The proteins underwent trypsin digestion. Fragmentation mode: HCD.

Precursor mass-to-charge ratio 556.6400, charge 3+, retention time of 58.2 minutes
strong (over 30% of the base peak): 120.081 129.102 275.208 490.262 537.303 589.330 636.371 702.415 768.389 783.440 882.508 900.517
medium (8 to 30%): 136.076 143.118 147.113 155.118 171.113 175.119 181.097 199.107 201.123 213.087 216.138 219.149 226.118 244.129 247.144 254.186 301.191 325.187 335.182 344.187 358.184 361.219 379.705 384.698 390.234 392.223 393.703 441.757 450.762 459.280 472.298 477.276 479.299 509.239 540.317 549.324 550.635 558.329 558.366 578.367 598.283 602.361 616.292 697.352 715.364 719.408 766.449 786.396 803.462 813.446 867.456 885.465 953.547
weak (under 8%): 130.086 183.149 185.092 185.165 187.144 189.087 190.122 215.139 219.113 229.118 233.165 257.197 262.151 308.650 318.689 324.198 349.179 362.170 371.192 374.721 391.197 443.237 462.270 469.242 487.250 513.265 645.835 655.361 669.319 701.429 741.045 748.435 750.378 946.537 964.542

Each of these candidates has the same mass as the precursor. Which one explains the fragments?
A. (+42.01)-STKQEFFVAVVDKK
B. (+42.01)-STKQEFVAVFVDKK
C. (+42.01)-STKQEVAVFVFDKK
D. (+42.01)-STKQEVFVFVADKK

C

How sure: 0.99
Assigned peaks: 120.081 Imm-F, 129.102 y1-H2O, 130.086 y1-NH3, 143.118 internal VA-CO, 147.113 y1, 171.113 internal VA, 201.123 internal EV-CO, 213.087 b2-H2O, 219.149 internal VF-CO, 229.118 internal EV, 244.129 b4^2+, 247.144 internal VF, 257.197 y2-H2O, 275.208 y2, 308.650 b5^2+, 318.689 y5^2+, 349.179 b6-H2O^2+, 358.184 b6^2+, 362.170 internal VFD, 384.698 b7-H2O^2+, 390.234 y3, 391.197 internal FDK, 392.223 y6^2+, 393.703 b7^2+, 441.757 y7^2+, 443.237 b8^2+, 469.242 b4-H2O, 477.276 y8^2+, 487.250 b4, 490.262 internal VFDK, 509.239 internal FVFD, 537.303 y4, 550.635 precursor-H2O^3+, 598.283 b5-H2O, 616.292 b5, 636.371 y5, 655.361 y11^2+, 697.352 b12^2+, 715.364 b6, 719.408 y12^2+, 768.389 b7-H2O, 783.440 y6, 786.396 b7, 867.456 b8-H2O, 882.508 y7, 885.465 b8, 953.547 y8